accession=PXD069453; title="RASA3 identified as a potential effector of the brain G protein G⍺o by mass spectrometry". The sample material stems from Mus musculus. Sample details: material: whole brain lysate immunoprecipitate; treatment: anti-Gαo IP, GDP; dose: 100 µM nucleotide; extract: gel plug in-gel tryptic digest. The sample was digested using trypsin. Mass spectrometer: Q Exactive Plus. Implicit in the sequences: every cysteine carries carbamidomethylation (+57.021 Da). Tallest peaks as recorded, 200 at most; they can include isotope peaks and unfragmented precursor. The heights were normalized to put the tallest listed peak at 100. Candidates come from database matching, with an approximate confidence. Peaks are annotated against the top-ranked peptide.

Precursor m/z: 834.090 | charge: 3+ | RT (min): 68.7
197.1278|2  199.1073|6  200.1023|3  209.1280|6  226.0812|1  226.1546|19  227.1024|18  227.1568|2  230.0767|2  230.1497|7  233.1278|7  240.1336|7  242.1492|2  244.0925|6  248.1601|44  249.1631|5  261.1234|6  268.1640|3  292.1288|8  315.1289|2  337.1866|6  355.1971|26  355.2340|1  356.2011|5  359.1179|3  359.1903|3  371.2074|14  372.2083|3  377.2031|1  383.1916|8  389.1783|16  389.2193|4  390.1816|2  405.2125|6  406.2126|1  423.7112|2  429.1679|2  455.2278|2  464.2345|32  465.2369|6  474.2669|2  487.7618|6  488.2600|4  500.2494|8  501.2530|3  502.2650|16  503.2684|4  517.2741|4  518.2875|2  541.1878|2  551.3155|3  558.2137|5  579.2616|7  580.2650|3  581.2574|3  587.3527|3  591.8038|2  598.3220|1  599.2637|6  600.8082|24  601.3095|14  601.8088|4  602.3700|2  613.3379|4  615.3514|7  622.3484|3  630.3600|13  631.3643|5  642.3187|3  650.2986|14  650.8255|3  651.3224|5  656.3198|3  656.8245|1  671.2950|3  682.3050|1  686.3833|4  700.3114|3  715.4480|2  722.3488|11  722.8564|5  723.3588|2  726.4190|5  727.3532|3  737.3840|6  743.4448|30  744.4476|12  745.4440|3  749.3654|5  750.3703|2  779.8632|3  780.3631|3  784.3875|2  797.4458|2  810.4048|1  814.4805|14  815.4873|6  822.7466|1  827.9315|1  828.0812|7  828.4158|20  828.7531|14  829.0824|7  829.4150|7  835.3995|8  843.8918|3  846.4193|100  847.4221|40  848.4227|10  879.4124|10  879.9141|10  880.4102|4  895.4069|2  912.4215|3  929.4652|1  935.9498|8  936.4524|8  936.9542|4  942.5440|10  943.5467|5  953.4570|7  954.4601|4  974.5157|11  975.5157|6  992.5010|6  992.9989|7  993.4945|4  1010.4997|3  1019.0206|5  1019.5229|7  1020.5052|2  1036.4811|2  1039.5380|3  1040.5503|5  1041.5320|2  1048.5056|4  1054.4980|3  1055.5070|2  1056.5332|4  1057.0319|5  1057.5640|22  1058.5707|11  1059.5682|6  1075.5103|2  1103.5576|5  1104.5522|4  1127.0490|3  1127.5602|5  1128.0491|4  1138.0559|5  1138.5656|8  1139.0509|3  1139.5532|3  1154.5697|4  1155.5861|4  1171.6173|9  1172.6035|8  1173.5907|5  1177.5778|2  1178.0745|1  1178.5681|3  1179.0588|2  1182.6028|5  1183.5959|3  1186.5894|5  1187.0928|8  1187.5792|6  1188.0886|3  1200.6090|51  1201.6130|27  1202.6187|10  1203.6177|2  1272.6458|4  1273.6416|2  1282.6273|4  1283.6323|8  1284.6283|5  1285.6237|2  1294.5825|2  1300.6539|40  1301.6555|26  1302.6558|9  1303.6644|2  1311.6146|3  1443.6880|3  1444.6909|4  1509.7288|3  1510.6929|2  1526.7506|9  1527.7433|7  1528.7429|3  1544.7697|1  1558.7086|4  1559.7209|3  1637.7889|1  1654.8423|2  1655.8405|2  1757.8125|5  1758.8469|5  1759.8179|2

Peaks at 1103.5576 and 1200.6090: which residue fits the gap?
They sit 97.0514 apart, and that matches proline (P) (residue mass 97.0528).

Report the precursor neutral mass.
2499.248 Da; that is (m/z − 1.00728) times 3.

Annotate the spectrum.
y(2) +TK 248.1601 | y(3) +E 377.2031 | y(4) +S 464.2345 | y(5) +D 579.2616 | y(6) +A 650.2986 | y(7) +V 749.3654 | y(8) +P 846.4193 | y(8)^2+ 423.7112 | y(9) +K 974.5157 | y(9)^2+ 487.7618 | y(10) +E 1103.5576 | y(11) +P 1200.6090 | y(11)^2+ 600.8082 | y(13) +NE 1443.6880 | y(13)^2+ 722.3488 | y(14) +D 1558.7086 | y(14)^2+ 779.8632 | y(15)^2+ +Q 843.8918 | y(16) +A 1757.8125 | y(16)^2+ 879.4124 | y(17)^2+ +I 935.9498 | y(18)^2+ +L 992.5010 | y(19)^2+ +Q 1056.5332 | y(20)^2+ +Y 1138.0559 | y(21)^2+ +P 1186.5894 | b(2) +KP 226.1546 | b(3) +Y 389.2193 | b(4) +Q 517.2741 | b(5) +L 630.3600 | b(6) +I 743.4448 | b(7) +A 814.4805 | b(8) +Q 942.5440 | b(9) +D 1057.5640 | b(10) +N 1171.6173 | b(11) +E 1300.6539 | b(11)^2+ 650.8255 | b(13) +PE 1526.7506 | b(14) +K 1654.8423 | b(14)^2+ 827.9315 | b(18)^2+ 1019.0206 | b(20)^2+ +SE 1127.0490 | b(21)^2+ +T 1177.5778 | y(2)-18 230.1497 | y(3)-18 359.1903 | y(11)-18 1182.6028 | y(11)-18^2+ 591.8038 | y(12)-18^2+ 656.3198 | b(2)-17 209.1280 | b(3)-18 371.2074 | b(4)-17 500.2494 | b(5)-17 613.3379 | b(6)-17 726.4190 | b(7)-17 797.4458 | b(9)-17 1040.5503 | b(10)-17 1154.5697 | b(11)-18 1282.6273 | b(11)-17 1283.6323 | b(11)-17^2+ 642.3187 | b(13)-17 1509.7288 | b(18)-17^2+ 1010.4997 | a(6) 715.4480 | precursor-18^3+ 828.0812 | precursor-17^3+ 828.4158 | int(PV) 197.1278 | int(EP-28) 199.1073 | int(AQ) 200.1023 | int(EP) 227.1024 | int(DN) 230.0767 | int(PY-28) 233.1278 | int(QL) 242.1492 | int(QD) 244.0925 | int(PY) 261.1234 | int(PVA) 268.1640 | int(YQ) 292.1288 | int(AQD) 315.1289 | int(PEK-18) 337.1866 | int(PEK) 355.1971 | int(QLI) 355.2340 | int(DNE) 359.1179 | int(PVAD) 383.1916 | int(PYQ) 389.1783 | int(YQL) 405.2125 | int(PYQL) 502.2650 | int(PEKPV) 551.3155 | int(PVADSE) 599.2637 | int(PYQLI) 615.3514 | int(PYQLIA) 686.3833 | b(2) 13C 227.1568 | y(2) 13C 249.1631 | int(PEK) 13C 356.2011 | b(3)-18 13C 372.2083 | int(PYQ) 13C 390.1816 | int(YQL) 13C 406.2126 | y(4) 13C 465.2369 | y(9)^2+ 13C 488.2600 | b(4)-17 13C 501.2530 | int(PYQL) 13C 503.2684 | y(5) 13C 580.2650 | y(11)^2+ 13C 601.3095 | y(11)^2+ 13C2 601.8088 | b(5) 13C 631.3643 | b(11)^2+ 13C 651.3224 | y(12)-18^2+ 13C 656.8245 | y(13)^2+ 13C 722.8564 | y(13)^2+ 13C2 723.3588 | b(6) 13C 744.4476 | b(6) 13C2 745.4440 | y(7) 13C 750.3703 | y(14)^2+ 13C 780.3631 | b(7) 13C 815.4873 | precursor-17^3+ 13C 828.7531 | precursor-17^3+ 13C2 829.0824 | precursor-17^3+ 13C3 829.4150 | y(8) 13C 847.4221 | y(8) 13C2 848.4227 | y(16)^2+ 13C 879.9141 | y(16)^2+ 13C2 880.4102 | y(17)^2+ 13C 936.4524 | y(17)^2+ 13C2 936.9542 | b(8) 13C 943.5467 | y(9) 13C 975.5157 | y(18)^2+ 13C 992.9989 | y(18)^2+ 13C2 993.4945 | b(18)^2+ 13C 1019.5229 | y(19)^2+ 13C 1057.0319 | b(9) 13C 1058.5707 | b(9) 13C2 1059.5682 | y(10) 13C 1104.5522 | b(20)^2+ 13C 1127.5602 | y(20)^2+ 13C 1138.5656 | b(21)^2+ 13C 1178.0745 | b(21)^2+ 13C2 1178.5681 | y(11)-18 13C 1183.5959 | y(21)^2+ 13C 1187.0928 | y(11) 13C 1201.6130 | y(11) 13C2 1202.6187 | y(11) 13C3 1203.6177 | b(11)-17 13C 1284.6283 | b(11)-17 13C2 1285.6237 | b(11) 13C 1301.6555 | b(11) 13C2 1302.6558 | b(11) 13C3 1303.6644 | y(13) 13C 1444.6909 | b(13) 13C 1527.7433 | b(13) 13C2 1528.7429 | y(14) 13C 1559.7209 | b(14) 13C 1655.8405

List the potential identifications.
- KPYQLIAQDNEPEKPVADSETK, 99%

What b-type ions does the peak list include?
b2, b3, b4, b5, b6, b7, b8, b9, b10, b11, b13, b14, b18, b20 and b21.